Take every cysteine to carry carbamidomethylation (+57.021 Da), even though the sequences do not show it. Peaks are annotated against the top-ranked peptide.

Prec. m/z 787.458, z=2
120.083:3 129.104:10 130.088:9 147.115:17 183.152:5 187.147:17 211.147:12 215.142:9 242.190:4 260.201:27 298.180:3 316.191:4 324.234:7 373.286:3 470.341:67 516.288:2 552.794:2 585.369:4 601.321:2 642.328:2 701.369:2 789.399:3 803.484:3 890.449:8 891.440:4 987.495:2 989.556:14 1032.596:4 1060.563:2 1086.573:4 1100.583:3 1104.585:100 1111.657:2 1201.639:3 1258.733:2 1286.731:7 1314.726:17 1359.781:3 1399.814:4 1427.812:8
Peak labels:
120.083,imm F
129.104,y1-H2O
130.088,y1-NH3
147.115,y1
183.152,internal-PL-CO
187.147,a2
211.147,internal-PL
215.142,b2
242.190,y2-H2O
260.201,y2
298.180,b3-H2O
316.191,b3
324.234,internal-PLL
373.286,y3
470.341,y4
516.288,b5-H2O
552.794,b10++
585.369,y5
601.321,b11++
803.484,b7
989.556,b9
1086.573,b10-H2O
1104.585,b10
1111.657,y10
1201.639,b11
1258.733,y11
1286.731,a12
1314.726,b12
1359.781,y12
1399.814,a13
1427.812,b13
First choice: TLTFALRADDPLLK (very high)
Modifications: none; Molecular formula: C72H120N18O21; Explained intensity: 93%; Bonds covered: 9 of 13; From protein: m7GpppX diphosphatase (DCPS, Q96C86); Residues: 316-329; Organism: Homo sapiens; Order taken from the database: T1-L2, A5-R7, A8-D9

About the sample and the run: The sample originates from Homo sapiens. Digestion of the proteins employed trypsin. Tandem mass spectra were obtained by HCD.